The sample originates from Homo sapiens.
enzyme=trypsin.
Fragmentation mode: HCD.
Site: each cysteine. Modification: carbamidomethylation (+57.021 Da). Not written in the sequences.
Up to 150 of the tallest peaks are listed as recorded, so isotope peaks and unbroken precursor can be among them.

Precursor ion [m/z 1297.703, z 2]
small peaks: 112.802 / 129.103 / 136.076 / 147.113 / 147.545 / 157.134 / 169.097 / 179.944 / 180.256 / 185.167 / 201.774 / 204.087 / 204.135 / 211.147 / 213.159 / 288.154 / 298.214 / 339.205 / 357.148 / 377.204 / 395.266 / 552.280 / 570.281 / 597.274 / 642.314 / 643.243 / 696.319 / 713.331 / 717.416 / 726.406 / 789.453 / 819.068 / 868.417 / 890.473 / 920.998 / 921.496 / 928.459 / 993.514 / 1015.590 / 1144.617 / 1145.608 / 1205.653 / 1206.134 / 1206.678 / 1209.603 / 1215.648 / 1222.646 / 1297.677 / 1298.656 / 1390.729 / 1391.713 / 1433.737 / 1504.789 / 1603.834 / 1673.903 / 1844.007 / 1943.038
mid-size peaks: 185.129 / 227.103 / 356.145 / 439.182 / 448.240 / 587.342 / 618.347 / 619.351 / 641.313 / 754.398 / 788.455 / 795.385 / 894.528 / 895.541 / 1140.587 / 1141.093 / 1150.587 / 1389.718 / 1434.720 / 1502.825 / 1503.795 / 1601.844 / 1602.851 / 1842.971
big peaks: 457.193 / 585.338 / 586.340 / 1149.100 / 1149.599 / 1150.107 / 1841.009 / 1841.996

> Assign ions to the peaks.
147.113 y1; 377.204 y3; 448.240 y4; 618.347 y6; 717.416 y7; 788.455 y8; 1015.590 y10; 1144.617 y11; 1215.648 y12; 1389.718 y14; 1502.825 y15; 1841.009 y19; 920.998 y19++; 1149.100 y23++; 1205.653 y24++; 185.129 b2; 298.214 b3; 395.266 b4; 754.398 b7; 993.514 b10; 129.103 y1-H2O; 1140.587 y23-NH3++; 157.134 a2; 726.406 a7; 169.097 int(PA); 185.167 int(VL-CO); 213.159 int(VL); 227.103 int(PE); 288.154 int(LSS); 339.205 int(PAAV); 356.145 int(PEE); 457.193 int(PEET); 357.148 int(PEE) isotope; 619.351 y6 isotope; 789.453 y8 isotope; 921.496 y19++ isotope; 1141.093 y23-NH3++ isotope; 1149.599 y23++ isotope; 1150.107 y23++ 2nd isotope; 1390.729 y14 isotope

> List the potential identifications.
1) ALLPEETPAAVLSSAENIAVGLATEK	firm